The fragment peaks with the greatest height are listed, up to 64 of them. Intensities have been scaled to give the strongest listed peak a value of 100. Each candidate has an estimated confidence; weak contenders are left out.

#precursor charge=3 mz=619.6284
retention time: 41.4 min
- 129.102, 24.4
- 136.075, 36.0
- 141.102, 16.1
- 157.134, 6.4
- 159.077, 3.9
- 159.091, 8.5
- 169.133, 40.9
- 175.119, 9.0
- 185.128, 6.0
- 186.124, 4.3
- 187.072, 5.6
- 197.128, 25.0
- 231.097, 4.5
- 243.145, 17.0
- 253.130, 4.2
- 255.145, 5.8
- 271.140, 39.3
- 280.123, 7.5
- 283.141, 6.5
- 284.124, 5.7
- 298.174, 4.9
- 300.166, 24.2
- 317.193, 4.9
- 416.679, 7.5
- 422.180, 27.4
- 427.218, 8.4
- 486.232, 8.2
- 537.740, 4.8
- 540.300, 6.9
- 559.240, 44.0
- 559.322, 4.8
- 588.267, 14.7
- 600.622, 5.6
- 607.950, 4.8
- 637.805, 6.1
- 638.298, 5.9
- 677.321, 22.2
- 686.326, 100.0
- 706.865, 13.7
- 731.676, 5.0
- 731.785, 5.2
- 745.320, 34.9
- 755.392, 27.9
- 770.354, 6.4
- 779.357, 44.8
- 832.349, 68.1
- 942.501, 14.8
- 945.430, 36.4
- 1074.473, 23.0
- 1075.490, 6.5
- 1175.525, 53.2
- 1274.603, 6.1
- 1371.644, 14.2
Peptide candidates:
1) GK[GG]GEPVTELSWHSC[Carbamidomethyl]R (99%)
Modifications: a diglycine remnant of ubiquitin on K2 and carbamidomethylation on C14; Chemical formula: C78H121N25O26S; Monoisotopic mass: 1855.8635 Da; Intensity explained: 73%; Cleavages seen: 12 of 14; Observed mass: 1855.863 Da; Order taken from the database: G3-E4, S13-C14
Assigned peaks:
686.326,y11++
832.349,y6
1175.525,y9
779.357,y13++
559.240,y4
169.133,internal PV-CO
945.430,y7
745.320,y5
422.180,y3
197.128,internal PV
300.166,b2
1074.473,y8
677.321,y11-H2O++
588.267,y9++
1371.644,y11
175.119,y1
159.091,W immonium
427.218,internal EPVT
486.232,b4
416.679,y6++
280.123,y4++
540.300,internal PVTEL
283.141,b2-NH3
770.354,y13-H2O++
637.805,y10++
1274.603,y10
284.124,internal GEP
187.072,internal GE
600.622,y14+++
298.174,internal PVT
537.740,y8++
231.097,internal TE
159.077,internal GE-CO

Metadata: Source species: Mus musculus. Urea lysis, DTT reduction, iodoacetamide alkylation, trypsin digestion, C18 desalting, K-ε-GG antibody enrichment (PTMScan); nanoLC on 30 cm C18 column, Q Exactive Plus data-dependent top 10, positive mode. Proteins were subjected to digestion with trypsin. Fragmented using HCD.